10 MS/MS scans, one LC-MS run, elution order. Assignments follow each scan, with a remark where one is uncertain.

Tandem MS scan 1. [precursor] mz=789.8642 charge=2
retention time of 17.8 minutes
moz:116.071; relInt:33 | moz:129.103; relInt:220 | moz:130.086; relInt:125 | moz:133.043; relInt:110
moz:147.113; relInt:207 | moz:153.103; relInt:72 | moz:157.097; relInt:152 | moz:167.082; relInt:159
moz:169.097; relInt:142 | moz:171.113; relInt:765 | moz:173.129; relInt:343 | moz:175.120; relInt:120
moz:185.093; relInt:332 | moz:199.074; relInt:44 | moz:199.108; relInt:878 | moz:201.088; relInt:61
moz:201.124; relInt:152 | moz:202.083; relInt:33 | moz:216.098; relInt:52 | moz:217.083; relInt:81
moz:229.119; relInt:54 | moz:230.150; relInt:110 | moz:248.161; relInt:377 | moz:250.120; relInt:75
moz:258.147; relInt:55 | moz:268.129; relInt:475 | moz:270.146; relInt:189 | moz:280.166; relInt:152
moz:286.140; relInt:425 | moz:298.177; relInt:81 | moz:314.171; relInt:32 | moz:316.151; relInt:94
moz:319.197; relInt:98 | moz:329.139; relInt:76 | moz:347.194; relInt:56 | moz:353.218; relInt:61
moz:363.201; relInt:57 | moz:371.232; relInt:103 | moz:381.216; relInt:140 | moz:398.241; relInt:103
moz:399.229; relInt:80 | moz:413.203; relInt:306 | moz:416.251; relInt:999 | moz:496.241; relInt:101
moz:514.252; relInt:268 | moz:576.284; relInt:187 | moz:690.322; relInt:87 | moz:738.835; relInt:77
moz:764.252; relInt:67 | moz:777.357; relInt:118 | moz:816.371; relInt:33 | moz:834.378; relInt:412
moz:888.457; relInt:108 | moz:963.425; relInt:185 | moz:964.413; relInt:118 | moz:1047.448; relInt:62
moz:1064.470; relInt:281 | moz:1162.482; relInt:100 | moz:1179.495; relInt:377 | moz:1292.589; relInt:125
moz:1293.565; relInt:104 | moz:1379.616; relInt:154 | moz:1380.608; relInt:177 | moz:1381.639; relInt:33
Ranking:
* TPSLDTEGSNC(+57.02)PATK at M+1	0.99
Fragment ions: 147.113 = y1, 248.161 = y2, 319.197 = y3, 416.251 = y4, 576.284 = y5, 690.322 = y6, 777.357 = y7, 834.378 = y8, 963.425 = y9, 1064.470 = y10, 1179.495 = y11, 1292.589 = y12, 1379.616 = y13, 738.835 = y14 2+, 199.108 = b2, 286.140 = b3, 399.229 = b4, 514.252 = b5, 1162.482 = b11, 129.103 = y1-H2O, 130.086 = y1-NH3, 230.150 = y2-H2O, 398.241 = y4-H2O, 816.371 = y8-H2O, 1047.448 = y10-NH3, 268.129 = b3-H2O, 381.216 = b4-H2O, 496.241 = b5-H2O, 171.113 = a2, 258.147 = a3, 371.232 = a4, 157.097 = internal-PS-CO, 167.082 = internal-PS-H2O, 169.097 = internal-PA, 173.129 = internal-SL-CO, 185.093 = internal-PS, 199.074 = internal-DT-H2O, 201.124 = internal-SL, 202.083 = internal-SN, 217.083 = internal-DT, 229.119 = internal-LD, 270.146 = internal-PAT, 280.166 = internal-PSL-H2O, 298.177 = internal-PSL, 316.151 = internal-SLD, 413.203 = internal-PSLD, 133.043 = immonium C(cam), 1380.608 = y13 isotope

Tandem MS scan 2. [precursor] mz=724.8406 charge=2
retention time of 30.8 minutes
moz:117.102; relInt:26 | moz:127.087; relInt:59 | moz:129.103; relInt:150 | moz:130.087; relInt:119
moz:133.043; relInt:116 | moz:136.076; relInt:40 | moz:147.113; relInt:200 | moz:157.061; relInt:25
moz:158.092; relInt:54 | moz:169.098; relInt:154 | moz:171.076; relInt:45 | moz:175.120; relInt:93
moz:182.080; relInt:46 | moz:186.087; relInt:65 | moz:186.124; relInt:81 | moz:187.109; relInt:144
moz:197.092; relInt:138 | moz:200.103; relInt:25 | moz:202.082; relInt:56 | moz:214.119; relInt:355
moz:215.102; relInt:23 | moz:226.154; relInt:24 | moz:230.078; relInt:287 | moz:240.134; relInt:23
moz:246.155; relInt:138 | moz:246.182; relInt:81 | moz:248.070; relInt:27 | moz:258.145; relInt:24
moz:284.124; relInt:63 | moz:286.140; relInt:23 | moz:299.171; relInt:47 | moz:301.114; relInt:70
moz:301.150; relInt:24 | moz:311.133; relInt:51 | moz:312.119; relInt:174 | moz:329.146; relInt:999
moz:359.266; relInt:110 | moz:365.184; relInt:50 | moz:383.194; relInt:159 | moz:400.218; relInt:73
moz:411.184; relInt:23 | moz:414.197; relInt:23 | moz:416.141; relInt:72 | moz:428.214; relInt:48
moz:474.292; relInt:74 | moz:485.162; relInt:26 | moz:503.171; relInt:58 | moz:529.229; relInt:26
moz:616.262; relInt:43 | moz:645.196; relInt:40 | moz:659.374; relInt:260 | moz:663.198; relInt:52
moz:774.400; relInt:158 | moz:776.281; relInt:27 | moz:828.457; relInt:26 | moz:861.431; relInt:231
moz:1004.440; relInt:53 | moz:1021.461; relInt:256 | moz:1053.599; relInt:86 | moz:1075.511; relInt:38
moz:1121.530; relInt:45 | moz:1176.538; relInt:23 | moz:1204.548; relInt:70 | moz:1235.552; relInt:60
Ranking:
* VNDVC(+57.02)SN(+0.98)GQDLVK	0.99
Fragment ions: 147.113 = y1, 246.182 = y2, 359.266 = y3, 474.292 = y4, 659.374 = y6, 774.400 = y7, 861.431 = y8, 1021.461 = y9, 1235.552 = y11, 214.119 = b2, 329.146 = b3, 428.214 = b4, 129.103 = y1-H2O, 130.087 = y1-NH3, 1004.440 = y9-NH3, 197.092 = b2-NH3, 311.133 = b3-H2O, 312.119 = b3-NH3, 411.184 = b4-NH3, 186.124 = a2, 301.150 = a3, 400.218 = a4, 158.092 = internal-GQ-CO, 186.087 = internal-GQ, 187.109 = internal-DV-CO, 202.082 = internal-ND-CO, 215.102 = internal-DV, 230.078 = internal-ND, 248.070 = internal-C(+57.02)S, 301.114 = internal-N(+0.98)GQ, 414.197 = internal-GQDL, 416.141 = internal-N(+0.98)GQD, 133.043 = immonium C(cam)

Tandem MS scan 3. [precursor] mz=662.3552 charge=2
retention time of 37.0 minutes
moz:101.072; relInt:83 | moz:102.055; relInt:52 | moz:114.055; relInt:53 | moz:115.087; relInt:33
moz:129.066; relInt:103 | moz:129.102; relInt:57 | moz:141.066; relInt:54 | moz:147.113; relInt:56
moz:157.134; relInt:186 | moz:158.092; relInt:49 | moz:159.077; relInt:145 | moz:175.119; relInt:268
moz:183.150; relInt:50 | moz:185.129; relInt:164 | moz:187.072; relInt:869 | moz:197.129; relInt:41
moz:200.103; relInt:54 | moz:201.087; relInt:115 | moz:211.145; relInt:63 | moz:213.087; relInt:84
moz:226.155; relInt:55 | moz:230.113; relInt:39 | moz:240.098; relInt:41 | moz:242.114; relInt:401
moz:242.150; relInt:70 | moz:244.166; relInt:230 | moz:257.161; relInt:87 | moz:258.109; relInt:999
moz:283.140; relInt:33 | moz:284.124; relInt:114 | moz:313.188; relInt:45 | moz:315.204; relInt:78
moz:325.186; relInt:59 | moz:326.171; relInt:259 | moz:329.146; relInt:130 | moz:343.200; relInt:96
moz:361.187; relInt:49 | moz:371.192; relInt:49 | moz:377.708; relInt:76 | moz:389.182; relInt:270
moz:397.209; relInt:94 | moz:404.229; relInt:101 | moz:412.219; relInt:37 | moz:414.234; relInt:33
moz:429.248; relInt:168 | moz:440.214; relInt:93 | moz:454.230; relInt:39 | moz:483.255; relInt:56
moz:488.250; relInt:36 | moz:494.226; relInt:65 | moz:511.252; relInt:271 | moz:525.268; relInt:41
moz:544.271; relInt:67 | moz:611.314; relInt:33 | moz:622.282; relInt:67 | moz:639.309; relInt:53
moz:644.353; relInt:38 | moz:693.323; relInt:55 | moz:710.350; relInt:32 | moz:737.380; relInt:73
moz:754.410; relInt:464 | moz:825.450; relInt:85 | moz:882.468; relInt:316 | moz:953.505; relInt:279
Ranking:
* GEALAGAPLDNAPK	0.99
Fragment ions: 147.113 = y1, 244.166 = y2, 315.204 = y3, 429.248 = y4, 544.271 = y5, 754.410 = y7, 377.708 = y7 2+, 825.450 = y8, 882.468 = y9, 953.505 = y10, 187.072 = b2, 258.109 = b3, 371.192 = b4, 129.102 = y1-H2O, 226.155 = y2-H2O, 412.219 = y4-NH3, 737.380 = y7-NH3, 240.098 = b3-H2O, 159.077 = a2, 230.113 = a3, 343.200 = a4, 101.072 = internal-AG-CO, 129.066 = internal-AG, 157.134 = internal-AL-CO, 183.150 = internal-PL-CO, 185.129 = internal-AL, 200.103 = internal-AGA, 201.087 = internal-EA, 211.145 = internal-PL, 242.150 = internal-LAG, 283.140 = internal-NAP, 313.188 = internal-ALAG, 326.171 = internal-PLD, 397.209 = internal-APLD, 440.214 = internal-PLDN, 511.252 = internal-PLDNA, 102.055 = immonium E

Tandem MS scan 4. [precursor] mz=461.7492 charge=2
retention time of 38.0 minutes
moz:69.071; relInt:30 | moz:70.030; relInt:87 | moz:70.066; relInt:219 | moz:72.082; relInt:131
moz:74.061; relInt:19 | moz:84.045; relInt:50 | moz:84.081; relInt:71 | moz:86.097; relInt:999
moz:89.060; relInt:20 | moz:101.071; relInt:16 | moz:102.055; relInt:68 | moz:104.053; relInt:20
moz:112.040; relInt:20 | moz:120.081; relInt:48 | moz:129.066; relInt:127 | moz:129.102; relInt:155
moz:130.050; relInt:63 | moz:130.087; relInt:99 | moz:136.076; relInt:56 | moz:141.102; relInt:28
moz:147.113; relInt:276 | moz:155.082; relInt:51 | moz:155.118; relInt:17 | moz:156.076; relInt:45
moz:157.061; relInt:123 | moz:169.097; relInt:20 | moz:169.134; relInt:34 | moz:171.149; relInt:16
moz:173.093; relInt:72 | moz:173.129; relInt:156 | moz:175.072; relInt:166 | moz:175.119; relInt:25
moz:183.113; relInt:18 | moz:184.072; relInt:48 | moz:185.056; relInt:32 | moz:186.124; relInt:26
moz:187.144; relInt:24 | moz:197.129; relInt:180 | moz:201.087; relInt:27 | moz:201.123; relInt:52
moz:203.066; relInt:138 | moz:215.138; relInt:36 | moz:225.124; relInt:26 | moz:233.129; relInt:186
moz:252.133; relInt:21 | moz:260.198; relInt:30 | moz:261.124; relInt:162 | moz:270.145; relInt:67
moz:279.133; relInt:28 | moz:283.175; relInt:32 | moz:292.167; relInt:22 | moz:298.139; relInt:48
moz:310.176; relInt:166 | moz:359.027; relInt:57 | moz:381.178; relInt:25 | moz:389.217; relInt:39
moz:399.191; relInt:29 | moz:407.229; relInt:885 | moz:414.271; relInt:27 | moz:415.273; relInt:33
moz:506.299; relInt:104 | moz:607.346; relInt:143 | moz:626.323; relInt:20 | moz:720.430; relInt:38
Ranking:
* N(+0.98)SITVPYK	0.98
Fragment ions: 147.113 = y1, 310.176 = y2, 407.229 = y3, 506.299 = y4, 607.346 = y5, 720.430 = y6, 203.066 = b2, 129.102 = y1-H2O, 130.087 = y1-NH3, 292.167 = y2-H2O, 389.217 = y3-H2O, 185.056 = b2-H2O, 298.139 = b3-H2O, 399.191 = b4-H2O, 175.072 = a2, 169.134 = internal-VP-CO, 173.129 = internal-SI-CO, 183.113 = internal-SI-H2O, 187.144 = internal-IT-CO, 197.129 = internal-VP, 201.123 = internal-SI, 215.138 = internal-IT, 233.129 = internal-PY-CO, 261.124 = internal-PY, 70.066 = immonium P, 72.082 = immonium V, 74.061 = immonium T, 84.081 = immonium K-NH3, 86.097 = immonium L/I, 136.076 = immonium Y

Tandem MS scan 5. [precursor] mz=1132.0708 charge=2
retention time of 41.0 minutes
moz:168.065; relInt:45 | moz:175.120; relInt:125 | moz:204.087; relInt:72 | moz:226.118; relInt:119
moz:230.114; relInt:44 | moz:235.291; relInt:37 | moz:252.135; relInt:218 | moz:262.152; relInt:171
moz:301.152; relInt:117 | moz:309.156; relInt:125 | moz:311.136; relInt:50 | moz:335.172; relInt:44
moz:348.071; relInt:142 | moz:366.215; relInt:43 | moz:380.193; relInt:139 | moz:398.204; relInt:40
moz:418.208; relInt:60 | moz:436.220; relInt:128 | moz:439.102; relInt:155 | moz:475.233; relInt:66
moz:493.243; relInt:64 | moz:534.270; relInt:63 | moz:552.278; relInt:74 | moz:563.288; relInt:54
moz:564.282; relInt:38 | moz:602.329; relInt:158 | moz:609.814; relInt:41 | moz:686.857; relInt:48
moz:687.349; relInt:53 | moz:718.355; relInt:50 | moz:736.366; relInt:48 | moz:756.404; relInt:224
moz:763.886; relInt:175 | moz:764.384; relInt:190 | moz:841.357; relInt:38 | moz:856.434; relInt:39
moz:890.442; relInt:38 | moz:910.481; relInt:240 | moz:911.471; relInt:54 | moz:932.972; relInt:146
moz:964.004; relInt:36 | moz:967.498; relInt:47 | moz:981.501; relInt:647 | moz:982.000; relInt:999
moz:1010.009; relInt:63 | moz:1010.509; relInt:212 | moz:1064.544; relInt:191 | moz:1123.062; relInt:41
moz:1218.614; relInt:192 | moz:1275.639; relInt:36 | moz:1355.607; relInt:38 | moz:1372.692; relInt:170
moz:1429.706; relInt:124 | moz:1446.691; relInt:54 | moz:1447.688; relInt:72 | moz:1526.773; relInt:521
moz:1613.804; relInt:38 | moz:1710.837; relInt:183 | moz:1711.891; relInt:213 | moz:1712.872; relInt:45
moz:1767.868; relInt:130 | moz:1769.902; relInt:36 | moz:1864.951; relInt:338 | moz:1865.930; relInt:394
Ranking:
* ATAGPPGPSPGPGPGPGPGPGPGSVSR at M+1	0.99
Fragment ions: 175.120 = y1, 262.152 = y2, 602.329 = y6, 756.404 = y8, 910.481 = y10, 967.498 = y11, 1064.544 = y12, 1218.614 = y14, 609.814 = y14 2+, 1275.639 = y15, 1372.692 = y16, 686.857 = y16 2+, 1429.706 = y17, 1526.773 = y18, 763.886 = y18 2+, 1613.804 = y19, 1710.837 = y20, 1767.868 = y21, 1864.951 = y22, 932.972 = y22 2+, 981.501 = y23 2+, 1010.009 = y24 2+, 301.152 = b4, 398.204 = b5, 552.278 = b7, 736.366 = b9, 890.442 = b11, 226.118 = b3-H2O, 380.193 = b5-H2O, 534.270 = b7-H2O, 718.355 = b9-H2O, 1123.062 = precursor-NH3 2+, 230.114 = internal-TAG, 252.135 = internal-GPP, 309.156 = internal-GPPG, 436.220 = internal-PPGPS, 493.243 = internal-PGPSPG, 764.384 = y18 2+ isotope, 982.000 = y23 2+ isotope, 1010.509 = y24 2+ isotope

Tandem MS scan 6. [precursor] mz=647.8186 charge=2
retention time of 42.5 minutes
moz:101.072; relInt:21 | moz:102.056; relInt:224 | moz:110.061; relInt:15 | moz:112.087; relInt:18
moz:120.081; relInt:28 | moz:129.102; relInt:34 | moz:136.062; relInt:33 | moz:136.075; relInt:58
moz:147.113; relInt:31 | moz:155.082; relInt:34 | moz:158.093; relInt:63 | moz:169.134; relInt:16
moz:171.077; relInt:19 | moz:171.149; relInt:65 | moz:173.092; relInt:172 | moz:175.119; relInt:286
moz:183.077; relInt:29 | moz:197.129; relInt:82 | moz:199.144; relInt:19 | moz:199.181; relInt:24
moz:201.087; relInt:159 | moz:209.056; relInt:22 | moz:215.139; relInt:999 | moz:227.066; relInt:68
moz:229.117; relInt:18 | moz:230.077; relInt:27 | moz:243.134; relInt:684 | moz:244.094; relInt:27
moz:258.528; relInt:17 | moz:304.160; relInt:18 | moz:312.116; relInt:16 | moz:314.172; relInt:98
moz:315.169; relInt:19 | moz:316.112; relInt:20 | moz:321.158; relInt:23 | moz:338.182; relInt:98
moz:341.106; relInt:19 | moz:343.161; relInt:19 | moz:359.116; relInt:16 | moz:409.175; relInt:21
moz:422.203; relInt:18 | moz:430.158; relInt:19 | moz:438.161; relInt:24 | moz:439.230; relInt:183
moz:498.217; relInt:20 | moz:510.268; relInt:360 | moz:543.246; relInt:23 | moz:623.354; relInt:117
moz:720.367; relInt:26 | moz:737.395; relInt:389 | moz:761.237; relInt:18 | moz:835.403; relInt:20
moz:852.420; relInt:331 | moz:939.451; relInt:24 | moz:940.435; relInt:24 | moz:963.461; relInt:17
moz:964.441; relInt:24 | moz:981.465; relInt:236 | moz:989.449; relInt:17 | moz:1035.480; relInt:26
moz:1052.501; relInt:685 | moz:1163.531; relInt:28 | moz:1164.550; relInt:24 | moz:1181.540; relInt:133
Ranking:
* LEAEN(+0.98)NLATYR	0.99
Fragment ions: 175.119 = y1, 338.182 = y2, 439.230 = y3, 510.268 = y4, 623.354 = y5, 737.395 = y6, 852.420 = y7, 981.465 = y8, 1052.501 = y9, 1181.540 = y10, 243.134 = b2, 314.172 = b3, 158.093 = y1-NH3, 321.158 = y2-NH3, 422.203 = y3-NH3, 720.367 = y6-NH3, 835.403 = y7-NH3, 963.461 = y8-H2O, 964.441 = y8-NH3, 1035.480 = y9-NH3, 1163.531 = y10-H2O, 939.451 = b9-H2O, 940.435 = b9-NH3, 215.139 = a2, 155.082 = internal-AT-H2O, 173.092 = internal-AT, 183.077 = internal-EA-H2O, 201.087 = internal-EA, 230.077 = internal-N(+0.98)N, 316.112 = internal-AEN(+0.98), 343.161 = internal-N(+0.98)NL, 430.158 = internal-AEN(+0.98)N, 102.056 = immonium E, 112.087 = immonium R-NH3, 136.075 = immonium Y

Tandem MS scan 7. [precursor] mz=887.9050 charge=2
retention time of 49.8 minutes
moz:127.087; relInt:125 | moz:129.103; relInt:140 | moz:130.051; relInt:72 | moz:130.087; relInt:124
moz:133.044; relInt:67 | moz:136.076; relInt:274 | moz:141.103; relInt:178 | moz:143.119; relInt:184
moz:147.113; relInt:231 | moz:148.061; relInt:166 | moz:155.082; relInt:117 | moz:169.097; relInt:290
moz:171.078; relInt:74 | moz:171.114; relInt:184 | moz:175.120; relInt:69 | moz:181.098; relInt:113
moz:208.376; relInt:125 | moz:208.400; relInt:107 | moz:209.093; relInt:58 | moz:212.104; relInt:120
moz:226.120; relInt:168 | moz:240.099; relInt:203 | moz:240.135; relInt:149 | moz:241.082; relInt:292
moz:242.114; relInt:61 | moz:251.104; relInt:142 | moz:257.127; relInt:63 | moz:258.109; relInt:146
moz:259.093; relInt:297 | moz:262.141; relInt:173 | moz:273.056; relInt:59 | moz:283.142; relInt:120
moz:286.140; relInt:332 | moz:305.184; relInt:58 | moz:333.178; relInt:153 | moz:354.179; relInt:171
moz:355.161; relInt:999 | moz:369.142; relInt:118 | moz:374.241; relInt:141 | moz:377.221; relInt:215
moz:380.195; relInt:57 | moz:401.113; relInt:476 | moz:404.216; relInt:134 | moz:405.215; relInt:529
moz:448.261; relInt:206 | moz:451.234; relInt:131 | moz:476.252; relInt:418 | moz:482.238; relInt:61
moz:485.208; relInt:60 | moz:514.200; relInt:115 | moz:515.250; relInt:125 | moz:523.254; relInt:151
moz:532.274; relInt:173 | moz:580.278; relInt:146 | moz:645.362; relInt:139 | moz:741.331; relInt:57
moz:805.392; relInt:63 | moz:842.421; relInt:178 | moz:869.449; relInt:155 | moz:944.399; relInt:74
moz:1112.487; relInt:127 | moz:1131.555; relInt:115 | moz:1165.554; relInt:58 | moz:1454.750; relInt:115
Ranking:
* VADYC(+57.02)ENNYIQAADK at M+1	0.99
Fragment ions: 147.113 = y1, 262.141 = y2, 333.178 = y3, 404.216 = y4, 532.274 = y5, 645.362 = y6, 1165.554 = y10, 171.114 = b2, 286.140 = b3, 129.103 = y1-H2O, 130.087 = y1-NH3, 515.250 = y5-NH3, 143.119 = a2, 258.109 = internal-AAD, 405.215 = internal-YIQ, 476.252 = internal-YIQA, 133.044 = immonium C(cam), 136.076 = immonium Y

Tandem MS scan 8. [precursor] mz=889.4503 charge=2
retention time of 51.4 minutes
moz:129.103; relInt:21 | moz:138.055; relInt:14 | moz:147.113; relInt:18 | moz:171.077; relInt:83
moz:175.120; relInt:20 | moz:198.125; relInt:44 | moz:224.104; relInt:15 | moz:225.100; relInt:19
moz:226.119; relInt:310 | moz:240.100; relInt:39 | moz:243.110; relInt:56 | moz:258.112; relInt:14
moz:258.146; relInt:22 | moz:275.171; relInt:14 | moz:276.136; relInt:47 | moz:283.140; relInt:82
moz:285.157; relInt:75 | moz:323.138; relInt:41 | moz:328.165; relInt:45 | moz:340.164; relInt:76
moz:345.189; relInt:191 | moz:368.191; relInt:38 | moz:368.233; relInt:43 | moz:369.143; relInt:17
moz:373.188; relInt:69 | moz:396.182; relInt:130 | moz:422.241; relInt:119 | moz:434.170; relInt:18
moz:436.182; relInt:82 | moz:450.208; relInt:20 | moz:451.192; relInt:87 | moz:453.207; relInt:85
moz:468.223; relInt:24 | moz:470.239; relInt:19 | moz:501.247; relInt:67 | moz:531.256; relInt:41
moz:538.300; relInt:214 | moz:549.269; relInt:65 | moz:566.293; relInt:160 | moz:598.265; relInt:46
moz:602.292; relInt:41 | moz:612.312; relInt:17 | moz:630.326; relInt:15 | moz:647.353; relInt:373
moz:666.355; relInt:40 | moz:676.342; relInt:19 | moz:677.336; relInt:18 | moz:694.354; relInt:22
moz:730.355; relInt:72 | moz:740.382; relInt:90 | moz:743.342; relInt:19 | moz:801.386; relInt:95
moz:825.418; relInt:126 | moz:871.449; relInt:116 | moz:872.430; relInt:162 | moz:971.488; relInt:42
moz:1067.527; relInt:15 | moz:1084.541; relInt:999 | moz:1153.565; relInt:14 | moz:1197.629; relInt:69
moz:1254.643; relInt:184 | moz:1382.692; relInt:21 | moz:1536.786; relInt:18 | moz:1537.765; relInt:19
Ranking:
* GAP(+15.99)GPQGLP(+15.99)GLAGAAGEP(+15.99)GR	0.70
* other	0.30
Fragment ions: 175.120 = y1, 345.189 = y3, 531.256 = y5, 602.292 = y6, 730.355 = y8, 801.386 = y9, 971.488 = y11, 1084.541 = y12, 1197.629 = y13, 1254.643 = y14, 1382.692 = y15, 740.382 = y16 2+, 1536.786 = y17, 825.418 = y18 2+, 396.182 = b5, 694.354 = b8, 328.165 = y3-NH3, 1067.527 = y12-NH3, 224.104 = b3-H2O, 676.342 = b8-H2O, 677.336 = b8-NH3, 368.191 = a5, 666.355 = a8, 171.077 = internal-P(+15.99)G, 198.125 = internal-PQ-CO, 226.119 = internal-PQ, 240.100 = internal-AGE-H2O, 258.112 = internal-AGE, 283.140 = internal-GPQ, 340.164 = internal-GPQG, 453.207 = internal-P(+15.99)GPQG, 566.293 = internal-P(+15.99)GPQGL

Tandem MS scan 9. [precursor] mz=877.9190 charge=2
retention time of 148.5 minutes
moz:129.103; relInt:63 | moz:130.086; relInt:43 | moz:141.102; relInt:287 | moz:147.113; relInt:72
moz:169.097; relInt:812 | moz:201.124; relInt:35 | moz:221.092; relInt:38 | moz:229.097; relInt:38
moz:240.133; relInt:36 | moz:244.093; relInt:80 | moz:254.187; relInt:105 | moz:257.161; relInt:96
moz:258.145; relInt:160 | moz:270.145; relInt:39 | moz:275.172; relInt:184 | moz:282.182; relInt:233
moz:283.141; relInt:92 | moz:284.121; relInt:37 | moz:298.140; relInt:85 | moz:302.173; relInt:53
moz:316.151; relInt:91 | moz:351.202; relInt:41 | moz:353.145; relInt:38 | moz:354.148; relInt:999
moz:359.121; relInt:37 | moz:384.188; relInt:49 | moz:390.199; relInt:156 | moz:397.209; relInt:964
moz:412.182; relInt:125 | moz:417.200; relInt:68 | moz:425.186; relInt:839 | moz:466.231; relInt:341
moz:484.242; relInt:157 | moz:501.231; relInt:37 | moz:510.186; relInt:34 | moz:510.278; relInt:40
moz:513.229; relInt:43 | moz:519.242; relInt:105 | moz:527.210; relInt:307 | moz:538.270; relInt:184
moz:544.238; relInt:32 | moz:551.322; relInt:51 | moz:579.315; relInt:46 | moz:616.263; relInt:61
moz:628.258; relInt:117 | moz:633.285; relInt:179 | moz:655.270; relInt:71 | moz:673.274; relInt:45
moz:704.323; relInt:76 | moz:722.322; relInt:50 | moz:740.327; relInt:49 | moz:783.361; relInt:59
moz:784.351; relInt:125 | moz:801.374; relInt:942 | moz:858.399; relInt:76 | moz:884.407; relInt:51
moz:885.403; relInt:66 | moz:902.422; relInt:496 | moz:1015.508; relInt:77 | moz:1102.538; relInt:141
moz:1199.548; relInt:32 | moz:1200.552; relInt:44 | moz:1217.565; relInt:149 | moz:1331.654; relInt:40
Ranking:
* C(+39.99)IPALDSITPANEDQK	0.70
* other	0.30
Fragment ions: 147.113 = y1, 275.172 = y2, 390.199 = y3, 519.242 = y4, 633.285 = y5, 704.323 = y6, 801.374 = y7, 902.422 = y8, 1015.508 = y9, 1102.538 = y10, 1217.565 = y11, 354.148 = b3, 425.186 = b4, 538.270 = b5, 740.327 = b7, 129.103 = y1-H2O, 130.086 = y1-NH3, 257.161 = y2-H2O, 258.145 = y2-NH3, 501.231 = y4-H2O, 616.263 = y5-NH3, 783.361 = y7-H2O, 784.351 = y7-NH3, 884.407 = y8-H2O, 885.403 = y8-NH3, 1199.548 = y11-H2O, 722.322 = b7-H2O, 510.278 = a5, 141.102 = internal-PA-CO, 169.097 = internal-PA, 201.124 = internal-SI, 244.093 = internal-NE, 270.145 = internal-TPA, 282.182 = internal-IPA, 283.141 = internal-PAN, 298.140 = internal-LDS-H2O, 302.173 = internal-SIT, 316.151 = internal-LDS, 359.121 = internal-NED, 384.188 = internal-TPAN, 397.209 = internal-PALD, 412.182 = internal-PANE, 417.200 = internal-DSIT, 484.242 = internal-PALDS, 527.210 = internal-PANED, 655.270 = internal-PANEDQ, 1200.552 = y11-H2O isotope

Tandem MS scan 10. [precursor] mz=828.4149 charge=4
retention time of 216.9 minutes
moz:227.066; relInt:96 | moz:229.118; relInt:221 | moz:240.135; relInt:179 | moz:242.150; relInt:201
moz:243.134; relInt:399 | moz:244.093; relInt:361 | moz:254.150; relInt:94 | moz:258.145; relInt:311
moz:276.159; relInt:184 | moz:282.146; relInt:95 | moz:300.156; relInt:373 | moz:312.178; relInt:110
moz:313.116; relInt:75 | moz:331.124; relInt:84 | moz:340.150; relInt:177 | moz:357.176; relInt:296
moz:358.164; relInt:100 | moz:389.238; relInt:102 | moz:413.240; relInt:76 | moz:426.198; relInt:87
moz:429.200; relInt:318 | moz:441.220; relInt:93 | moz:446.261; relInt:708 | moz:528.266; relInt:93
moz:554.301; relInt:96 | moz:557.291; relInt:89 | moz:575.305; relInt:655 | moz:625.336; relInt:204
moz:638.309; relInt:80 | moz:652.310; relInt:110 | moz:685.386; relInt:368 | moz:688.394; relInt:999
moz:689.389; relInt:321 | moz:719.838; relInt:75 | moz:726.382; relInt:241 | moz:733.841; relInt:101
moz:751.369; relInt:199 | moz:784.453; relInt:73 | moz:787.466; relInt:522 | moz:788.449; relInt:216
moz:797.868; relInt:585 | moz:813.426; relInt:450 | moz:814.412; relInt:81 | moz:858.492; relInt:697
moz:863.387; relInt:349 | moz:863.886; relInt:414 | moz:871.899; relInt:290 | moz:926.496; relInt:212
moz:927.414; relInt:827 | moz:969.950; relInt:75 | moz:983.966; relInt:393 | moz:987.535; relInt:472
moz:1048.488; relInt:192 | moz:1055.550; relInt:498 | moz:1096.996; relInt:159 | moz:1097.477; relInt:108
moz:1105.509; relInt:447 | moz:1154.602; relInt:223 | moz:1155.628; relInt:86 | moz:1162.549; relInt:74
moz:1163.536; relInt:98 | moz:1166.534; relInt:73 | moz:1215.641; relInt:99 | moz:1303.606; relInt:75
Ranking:
* GLENSLHASEQHYQMQLQDLEAVIEGLEK at M+1	0.98
Fragment ions: 276.159 = y2, 389.238 = y3, 446.261 = y4, 575.305 = y5, 688.394 = y6, 787.466 = y7, 858.492 = y8, 987.535 = y9, 1215.641 = y11, 300.156 = b3, 751.369 = b7, 1166.534 = b11, 1303.606 = b12, 652.310 = b12 2+, 733.841 = b13 2+, 797.868 = b14 2+, 863.387 = b15 2+, 927.414 = b16 2+, 983.966 = b17 2+, 1105.509 = b19 2+, 258.145 = y2-H2O, 557.291 = y5-H2O, 282.146 = b3-H2O, 1096.996 = b19-NH3 2+, 229.118 = internal-DL, 242.150 = internal-QL, 243.134 = internal-LE, 244.093 = internal-EN, 313.116 = internal-ENS-H2O, 331.124 = internal-ENS, 340.150 = internal-DLE-H2O, 357.176 = internal-LEN, 358.164 = internal-DLE, 413.240 = internal-LEAV, 429.200 = internal-DLEA, 863.886 = b15 2+ isotope

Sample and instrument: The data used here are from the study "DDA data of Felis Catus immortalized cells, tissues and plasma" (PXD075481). The sample was sourced from Felis catus. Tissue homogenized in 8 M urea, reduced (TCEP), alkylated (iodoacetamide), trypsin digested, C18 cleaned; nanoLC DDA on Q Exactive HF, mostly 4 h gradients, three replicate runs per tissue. enzyme=trypsin. Fragmentation by HCD; spectra measured on Q Exactive HF.